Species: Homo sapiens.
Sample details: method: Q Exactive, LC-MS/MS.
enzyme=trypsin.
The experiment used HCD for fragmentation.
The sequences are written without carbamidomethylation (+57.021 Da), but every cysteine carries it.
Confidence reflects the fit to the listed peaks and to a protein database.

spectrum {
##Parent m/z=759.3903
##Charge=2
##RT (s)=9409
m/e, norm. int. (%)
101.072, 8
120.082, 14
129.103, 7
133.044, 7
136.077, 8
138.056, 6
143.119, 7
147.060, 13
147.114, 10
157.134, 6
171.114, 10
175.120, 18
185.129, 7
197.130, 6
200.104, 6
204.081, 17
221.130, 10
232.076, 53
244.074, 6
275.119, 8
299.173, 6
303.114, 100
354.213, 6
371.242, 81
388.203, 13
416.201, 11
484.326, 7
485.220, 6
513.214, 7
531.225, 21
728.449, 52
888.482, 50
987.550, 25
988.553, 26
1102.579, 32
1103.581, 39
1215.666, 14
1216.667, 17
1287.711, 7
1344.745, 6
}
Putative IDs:
  (carb)-MGALDVCPFIPVR [very high, 99%]
Molecular formula: C67H108N18O18S2 | Monoisotopic mass: 1516.7530 Da | Error: +8.6 ppm | Protein's organism: Homo sapiens | Neutral mass: 1516.766 Da | Residues whose order the peaks leave open: M1-G2, P8-F9, P11-V12
Assignments: 303.114 (b3), 371.242 (y3), 232.076 (b2), 728.449 (y6), 888.482 (y7), 1103.581 (y9 isotope), 1102.579 (y9), 988.553 (y8 isotope), 987.550 (y8), 531.225 (b5), 175.120 (y1), 1216.667 (y10 isotope), 204.081 (a2), 1215.666 (y10), 120.082 (F immonium), 147.060 (a1), 388.203 (a4), 416.201 (b4), 275.119 (a3), 484.326 (y4), 185.129 (internal AL), 513.214 (b5-H2O), 133.044 (C(cam) immonium), 157.134 (internal AL-CO), 197.130 (internal PV), 354.213 (y3-NH3)